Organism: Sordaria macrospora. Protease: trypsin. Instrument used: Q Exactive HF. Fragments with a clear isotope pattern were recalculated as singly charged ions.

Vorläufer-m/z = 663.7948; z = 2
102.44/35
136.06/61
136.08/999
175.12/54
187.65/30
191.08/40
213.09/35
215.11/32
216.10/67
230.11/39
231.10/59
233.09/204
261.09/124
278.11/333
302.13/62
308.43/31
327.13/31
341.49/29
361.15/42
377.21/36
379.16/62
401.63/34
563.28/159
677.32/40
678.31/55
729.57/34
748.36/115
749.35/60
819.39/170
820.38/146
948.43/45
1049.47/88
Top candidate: YNTEAANGETTR (90%)
Modified residues: none; Chemical formula: C53H83N17O23; Precursor mass error: -7.3 ppm; Share of listed intensity explained: 74%; Bonds covered: 8 of 11; Organism: Sordaria macrospora; Observed mass: 1325.575 Da; Residues the ladder does not order: Y1-N2, G8-E9
Labelled peaks:
102.44/35 = n/a
136.06/61 = n/a
136.08/999 = imm. Y
175.12/54 = y1
187.65/30 = n/a
191.08/40 = n/a
213.09/35 = int TE-H2O
215.11/32 = n/a
216.10/67 = int NT
230.11/39 = n/a
231.10/59 = int TE
233.09/204 = n/a
261.09/124 = b2-NH3
278.11/333 = b2
302.13/62 = int TEA
308.43/31 = n/a
327.13/31 = n/a
341.49/29 = n/a
361.15/42 = b3-H2O
377.21/36 = y3
379.16/62 = b3
401.63/34 = n/a
563.28/159 = y5
677.32/40 = y6
678.31/55 = n/a
729.57/34 = n/a
748.36/115 = y7
749.35/60 = n/a
819.39/170 = y8
820.38/146 = n/a
948.43/45 = y9
1049.47/88 = y10